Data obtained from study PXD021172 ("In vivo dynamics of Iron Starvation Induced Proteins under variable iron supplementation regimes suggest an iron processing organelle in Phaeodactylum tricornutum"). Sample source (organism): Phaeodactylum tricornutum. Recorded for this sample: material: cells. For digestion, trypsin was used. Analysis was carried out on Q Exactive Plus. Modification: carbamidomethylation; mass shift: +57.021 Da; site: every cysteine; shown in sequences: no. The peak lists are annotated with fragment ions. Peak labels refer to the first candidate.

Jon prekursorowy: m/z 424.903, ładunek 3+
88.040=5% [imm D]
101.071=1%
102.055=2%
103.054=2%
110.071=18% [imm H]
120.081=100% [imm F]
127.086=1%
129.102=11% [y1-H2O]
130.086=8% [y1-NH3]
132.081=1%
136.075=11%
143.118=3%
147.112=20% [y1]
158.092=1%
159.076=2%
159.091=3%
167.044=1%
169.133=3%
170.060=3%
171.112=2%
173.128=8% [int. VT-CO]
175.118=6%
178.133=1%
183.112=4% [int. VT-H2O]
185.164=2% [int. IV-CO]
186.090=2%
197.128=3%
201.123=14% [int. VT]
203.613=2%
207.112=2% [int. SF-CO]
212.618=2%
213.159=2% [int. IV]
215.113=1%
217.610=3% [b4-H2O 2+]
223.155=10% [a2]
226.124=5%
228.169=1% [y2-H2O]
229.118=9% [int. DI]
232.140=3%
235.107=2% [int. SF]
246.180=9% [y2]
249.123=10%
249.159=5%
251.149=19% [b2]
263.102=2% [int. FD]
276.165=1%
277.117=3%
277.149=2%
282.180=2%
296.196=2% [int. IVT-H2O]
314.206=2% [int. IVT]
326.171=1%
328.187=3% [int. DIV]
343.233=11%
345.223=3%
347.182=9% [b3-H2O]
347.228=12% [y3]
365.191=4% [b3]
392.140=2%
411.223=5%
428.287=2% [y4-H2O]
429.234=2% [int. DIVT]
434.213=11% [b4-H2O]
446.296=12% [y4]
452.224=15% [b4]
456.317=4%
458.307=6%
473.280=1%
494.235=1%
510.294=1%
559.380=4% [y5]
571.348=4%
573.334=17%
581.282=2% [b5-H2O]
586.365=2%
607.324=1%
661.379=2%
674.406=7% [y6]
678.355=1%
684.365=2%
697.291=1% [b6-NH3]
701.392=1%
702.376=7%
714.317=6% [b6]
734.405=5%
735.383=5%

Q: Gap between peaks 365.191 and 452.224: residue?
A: Peak-to-peak difference 87.033; matches serine (S), residue mass 87.032.

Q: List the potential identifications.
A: HLNSFDIVTVK, 0.99

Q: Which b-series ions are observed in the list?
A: b2, b3, b4 and b6.

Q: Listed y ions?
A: y1, y2, y3, y4, y5 and y6.